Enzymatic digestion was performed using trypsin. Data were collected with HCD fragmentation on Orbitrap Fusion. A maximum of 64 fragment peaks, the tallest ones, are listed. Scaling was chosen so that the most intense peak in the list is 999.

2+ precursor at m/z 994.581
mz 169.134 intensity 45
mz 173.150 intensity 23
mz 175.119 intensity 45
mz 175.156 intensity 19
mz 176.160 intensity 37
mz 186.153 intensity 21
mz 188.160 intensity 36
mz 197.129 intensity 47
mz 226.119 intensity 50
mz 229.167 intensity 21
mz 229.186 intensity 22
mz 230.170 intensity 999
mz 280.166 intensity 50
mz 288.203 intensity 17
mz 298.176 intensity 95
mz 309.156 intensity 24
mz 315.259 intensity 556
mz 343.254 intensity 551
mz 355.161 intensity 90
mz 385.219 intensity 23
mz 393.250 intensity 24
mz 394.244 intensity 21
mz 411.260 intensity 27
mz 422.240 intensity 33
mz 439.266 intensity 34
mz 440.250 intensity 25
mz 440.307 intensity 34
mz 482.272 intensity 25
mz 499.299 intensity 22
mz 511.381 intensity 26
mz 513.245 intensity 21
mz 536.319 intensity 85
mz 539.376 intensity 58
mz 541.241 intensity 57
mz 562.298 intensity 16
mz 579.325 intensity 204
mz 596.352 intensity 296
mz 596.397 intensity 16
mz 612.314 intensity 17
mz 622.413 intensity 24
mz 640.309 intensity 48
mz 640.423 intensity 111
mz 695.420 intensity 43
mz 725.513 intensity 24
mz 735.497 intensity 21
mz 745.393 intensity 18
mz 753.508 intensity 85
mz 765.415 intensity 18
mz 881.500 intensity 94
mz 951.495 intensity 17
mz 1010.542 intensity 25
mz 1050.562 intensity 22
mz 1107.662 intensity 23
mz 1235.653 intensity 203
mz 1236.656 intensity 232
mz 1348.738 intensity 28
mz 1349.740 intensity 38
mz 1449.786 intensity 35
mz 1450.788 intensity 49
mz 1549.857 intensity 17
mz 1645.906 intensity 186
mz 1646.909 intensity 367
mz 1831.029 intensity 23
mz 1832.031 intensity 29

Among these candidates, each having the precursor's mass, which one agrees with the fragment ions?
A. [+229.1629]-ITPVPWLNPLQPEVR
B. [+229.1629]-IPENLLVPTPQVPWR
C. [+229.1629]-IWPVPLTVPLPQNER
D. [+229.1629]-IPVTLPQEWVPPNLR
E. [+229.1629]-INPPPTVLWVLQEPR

Selected: D, [+229.1629]-IPVTLPQEWVPPNLR. Matching the b and y ions to the spectrum gives 5 for A, 4 for B, 3 for C, 17 for D and 3 for E.

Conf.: 99%
Peak labels:
169.134 int. PV-CO
175.119 y1
197.129 int. PV
226.119 int. PQ
230.170 tag ion
280.166 int. PVT-H2O
288.203 y2
298.176 int. PVT
309.156 int. PPN
315.259 a1
343.254 b1
355.161 int. PQE
385.219 y3-NH3
411.260 int. PVTL
422.240 int. PPNL
440.250 int. TLPQ
440.307 b2
482.272 y4-NH3
499.299 y4
511.381 a3
539.376 b3
541.241 int. PQEW
579.325 y5-NH3
596.352 y5
622.413 b4-H2O
640.309 int. PQEWV
640.423 b4
695.420 y6
725.513 a5
735.497 b5-H2O
753.508 b5
881.500 y7
1010.542 y8
1107.662 b8
1235.653 y10
1236.656 y10 13C
1348.738 y11
1349.740 y11 13C
1449.786 y12
1450.788 y12 13C
1645.906 y14
1646.909 y14 13C